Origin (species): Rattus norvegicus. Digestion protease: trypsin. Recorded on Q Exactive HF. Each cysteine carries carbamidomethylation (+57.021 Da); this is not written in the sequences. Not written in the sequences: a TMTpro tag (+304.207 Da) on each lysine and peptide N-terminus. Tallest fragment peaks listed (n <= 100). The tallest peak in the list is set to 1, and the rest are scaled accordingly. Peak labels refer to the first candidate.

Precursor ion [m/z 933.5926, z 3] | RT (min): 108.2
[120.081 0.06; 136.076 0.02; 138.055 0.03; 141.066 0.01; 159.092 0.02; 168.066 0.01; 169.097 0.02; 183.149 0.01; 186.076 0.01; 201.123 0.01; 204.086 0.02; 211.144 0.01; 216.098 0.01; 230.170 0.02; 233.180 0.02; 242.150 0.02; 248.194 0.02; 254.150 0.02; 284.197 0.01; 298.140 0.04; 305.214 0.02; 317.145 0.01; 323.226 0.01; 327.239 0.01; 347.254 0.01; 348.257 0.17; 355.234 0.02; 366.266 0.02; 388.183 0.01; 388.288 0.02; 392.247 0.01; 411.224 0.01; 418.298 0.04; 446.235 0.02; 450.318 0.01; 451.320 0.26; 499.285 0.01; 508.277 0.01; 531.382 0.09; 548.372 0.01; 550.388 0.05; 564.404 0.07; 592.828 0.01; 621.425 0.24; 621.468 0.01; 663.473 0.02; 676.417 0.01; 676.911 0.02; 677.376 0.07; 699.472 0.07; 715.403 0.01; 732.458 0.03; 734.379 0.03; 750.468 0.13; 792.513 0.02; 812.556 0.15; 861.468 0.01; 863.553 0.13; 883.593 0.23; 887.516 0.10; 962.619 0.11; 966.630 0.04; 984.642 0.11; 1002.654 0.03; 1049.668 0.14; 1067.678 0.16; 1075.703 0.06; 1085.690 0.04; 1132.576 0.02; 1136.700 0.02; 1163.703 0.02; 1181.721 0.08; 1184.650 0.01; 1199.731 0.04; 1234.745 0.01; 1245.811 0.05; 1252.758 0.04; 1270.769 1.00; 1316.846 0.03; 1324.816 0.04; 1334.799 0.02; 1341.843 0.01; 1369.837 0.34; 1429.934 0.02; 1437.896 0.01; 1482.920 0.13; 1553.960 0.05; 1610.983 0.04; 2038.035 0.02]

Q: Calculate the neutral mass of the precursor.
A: Using (m/z − 1.00728) × 3, the mass is 2797.756 Da.

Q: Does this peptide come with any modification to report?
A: No, none to report.

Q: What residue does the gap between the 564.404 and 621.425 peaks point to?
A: Spacing 57.021 -> glycine (G), residue mass 57.021.

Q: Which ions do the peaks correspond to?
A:
b10	1270.77
b11	1369.84
y1	451.32
y3	621.43
b6	883.59
b8-18	1067.68
b5	812.56
y5	863.55
b12	1482.92
y4	750.47
b7	984.64
y6	962.62
b2	531.38
b9-18	1181.72
b4	699.47
y2	564.40
y7	1075.70
b13	1553.96
y9	1245.81
b1	418.30
b7-18	966.63
b10-18	1252.76
b8	1085.69
b14	1610.98
b9	1199.73
y4-18	732.46
y10	1316.85
y11	1429.93
whole tag	305.21
int PA	169.10
int AVIA	355.23
int IAG	242.15
a11	1341.84
int TN	216.10
int AVI	284.20
int ATTN	388.18
int IP	211.14
int TTN	317.15
int IP-28	183.15

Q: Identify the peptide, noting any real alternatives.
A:
  IIPAIATTNAVIAGLIVLEGLK - 0.99

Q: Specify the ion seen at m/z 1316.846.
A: Assignment for m/z 1316.846: y10, i.e. the last 10 residues (AGLIVLEGLK), charge 1+.

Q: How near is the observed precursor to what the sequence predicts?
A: That is an error of +0.6 ppm, since the calculated m/z is 933.5920.

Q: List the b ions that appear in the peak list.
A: b1, b2, b4, b5, b6, b7, b8, b9, b10, b11, b12, b13 and b14.